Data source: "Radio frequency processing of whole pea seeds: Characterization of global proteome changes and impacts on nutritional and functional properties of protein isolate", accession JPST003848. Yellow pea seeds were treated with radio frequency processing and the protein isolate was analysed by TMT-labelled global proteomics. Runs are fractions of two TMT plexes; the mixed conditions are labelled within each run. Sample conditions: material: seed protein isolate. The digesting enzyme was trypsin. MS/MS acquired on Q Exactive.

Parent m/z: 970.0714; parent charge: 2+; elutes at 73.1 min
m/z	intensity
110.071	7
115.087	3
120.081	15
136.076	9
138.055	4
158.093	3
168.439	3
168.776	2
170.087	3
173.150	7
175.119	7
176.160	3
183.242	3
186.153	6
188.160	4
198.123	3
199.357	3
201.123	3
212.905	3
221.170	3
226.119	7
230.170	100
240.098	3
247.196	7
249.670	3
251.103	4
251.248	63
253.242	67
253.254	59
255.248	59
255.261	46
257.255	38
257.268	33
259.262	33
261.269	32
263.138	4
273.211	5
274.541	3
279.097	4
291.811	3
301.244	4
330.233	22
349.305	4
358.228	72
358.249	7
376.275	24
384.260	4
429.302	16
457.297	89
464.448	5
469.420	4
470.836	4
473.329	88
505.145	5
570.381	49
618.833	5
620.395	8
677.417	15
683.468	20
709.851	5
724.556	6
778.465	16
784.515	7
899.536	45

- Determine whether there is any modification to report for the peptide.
  Yes. What should be reported: a TMT 6/10/11-plex tag on the N-terminus and a TMT 6/10/11-plex tag on K13.

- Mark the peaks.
  120.081 immonium F; 136.076 immonium Y; 201.123 VT internal; 230.170 tag ion; 251.103 DY-28 internal; 263.138 YV internal; 279.097 DY internal; 330.233 a(1); 358.228 b(1); 376.275 y(1); 429.302 a(2); 457.297 b(2); 473.329 y(2); 570.381 b(3); 620.395 y(3); 677.417 y(4); 683.468 b(4); 778.465 y(5); 784.515 b(5); 899.536 b(6)

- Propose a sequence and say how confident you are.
  [+229.1629]-QVILTDYVTGFPK[+229.1629] (almost certain, 99%)

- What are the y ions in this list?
  y1, y2, y3, y4 and y5.

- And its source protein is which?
  Enoyl reductase (ER) domain-containing protein (KIW84_046223, A0A9D4XLD4, Pisum sativum), residues 9 to 21.

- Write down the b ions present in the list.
  b1, b2, b3, b4, b5 and b6.

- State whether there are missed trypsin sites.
  No missed cleavages.